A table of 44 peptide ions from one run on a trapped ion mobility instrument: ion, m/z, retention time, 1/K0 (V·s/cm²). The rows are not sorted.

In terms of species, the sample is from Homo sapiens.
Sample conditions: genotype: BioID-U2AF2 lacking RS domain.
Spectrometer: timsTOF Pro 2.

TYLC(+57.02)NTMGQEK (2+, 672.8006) RT 40.9 min; 1/K0 = 0.979
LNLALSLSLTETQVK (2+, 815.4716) RT 75.8 min; 1/K0 = 1.103
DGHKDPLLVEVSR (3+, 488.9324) RT 49.9 min; 1/K0 = 0.831
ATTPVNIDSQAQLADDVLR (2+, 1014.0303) RT 77.5 min; 1/K0 = 1.212
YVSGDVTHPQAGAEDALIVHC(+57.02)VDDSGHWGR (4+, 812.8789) RT 66.1 min; 1/K0 = 1.059
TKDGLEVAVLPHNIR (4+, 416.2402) RT 56.9 min; 1/K0 = 0.831
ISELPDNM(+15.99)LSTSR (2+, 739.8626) RT 52.4 min; 1/K0 = 1.016
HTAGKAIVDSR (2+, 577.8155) RT 32.8 min; 1/K0 = 0.953
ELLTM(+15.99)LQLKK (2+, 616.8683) RT 62.0 min; 1/K0 = 0.996
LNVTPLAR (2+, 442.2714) RT 50.0 min; 1/K0 = 0.818
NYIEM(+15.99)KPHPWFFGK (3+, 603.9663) RT 61.4 min; 1/K0 = 0.898
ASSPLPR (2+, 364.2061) RT 42.0 min; 1/K0 = 0.747
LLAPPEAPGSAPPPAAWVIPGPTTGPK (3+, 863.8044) RT 88.7 min; 1/K0 = 0.989
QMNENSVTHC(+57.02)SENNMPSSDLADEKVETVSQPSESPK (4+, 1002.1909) RT 56.0 min; 1/K0 = 1.078
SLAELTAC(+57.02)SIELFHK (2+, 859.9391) RT 82.1 min; 1/K0 = 1.170
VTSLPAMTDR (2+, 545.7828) RT 48.5 min; 1/K0 = 0.901
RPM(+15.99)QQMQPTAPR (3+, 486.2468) RT 29.2 min; 1/K0 = 0.832
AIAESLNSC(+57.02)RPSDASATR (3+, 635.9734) RT 39.6 min; 1/K0 = 0.884
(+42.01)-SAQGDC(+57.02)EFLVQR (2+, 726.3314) RT 64.1 min; 1/K0 = 1.024
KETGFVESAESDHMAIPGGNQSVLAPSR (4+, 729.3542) RT 64.2 min; 1/K0 = 1.018
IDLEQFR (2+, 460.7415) RT 61.1 min; 1/K0 = 0.811
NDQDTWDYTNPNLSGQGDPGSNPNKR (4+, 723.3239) RT 55.7 min; 1/K0 = 0.992
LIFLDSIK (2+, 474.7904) RT 77.9 min; 1/K0 = 0.854
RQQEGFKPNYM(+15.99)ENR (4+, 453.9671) RT 27.2 min; 1/K0 = 0.802
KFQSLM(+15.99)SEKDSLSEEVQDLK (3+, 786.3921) RT 49.4 min; 1/K0 = 0.952
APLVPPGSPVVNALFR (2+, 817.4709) RT 89.5 min; 1/K0 = 1.081
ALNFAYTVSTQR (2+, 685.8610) RT 61.6 min; 1/K0 = 1.038
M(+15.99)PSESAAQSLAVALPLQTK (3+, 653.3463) RT 76.5 min; 1/K0 = 0.992
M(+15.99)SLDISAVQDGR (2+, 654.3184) RT 54.9 min; 1/K0 = 0.973
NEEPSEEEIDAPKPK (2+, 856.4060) RT 38.0 min; 1/K0 = 1.089
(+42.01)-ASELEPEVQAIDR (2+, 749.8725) RT 77.4 min; 1/K0 = 1.029
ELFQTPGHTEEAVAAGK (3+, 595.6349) RT 52.7 min; 1/K0 = 0.930
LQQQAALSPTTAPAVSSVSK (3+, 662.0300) RT 57.3 min; 1/K0 = 1.028
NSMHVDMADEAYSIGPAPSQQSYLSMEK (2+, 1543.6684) RT 74.5 min; 1/K0 = 1.386
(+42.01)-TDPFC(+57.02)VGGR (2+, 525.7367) RT 65.4 min; 1/K0 = 0.877
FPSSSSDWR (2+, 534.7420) RT 46.3 min; 1/K0 = 0.889
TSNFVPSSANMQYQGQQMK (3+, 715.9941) RT 58.0 min; 1/K0 = 0.950
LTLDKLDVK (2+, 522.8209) RT 53.4 min; 1/K0 = 0.911
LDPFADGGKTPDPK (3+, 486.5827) RT 48.4 min; 1/K0 = 0.858
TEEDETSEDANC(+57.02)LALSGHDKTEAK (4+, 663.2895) RT 40.9 min; 1/K0 = 0.931
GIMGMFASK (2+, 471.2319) RT 63.8 min; 1/K0 = 0.840
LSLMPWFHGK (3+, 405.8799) RT 75.0 min; 1/K0 = 0.775
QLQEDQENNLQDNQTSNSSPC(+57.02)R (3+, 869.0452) RT 38.8 min; 1/K0 = 0.960
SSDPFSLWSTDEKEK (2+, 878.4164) RT 66.6 min; 1/K0 = 1.126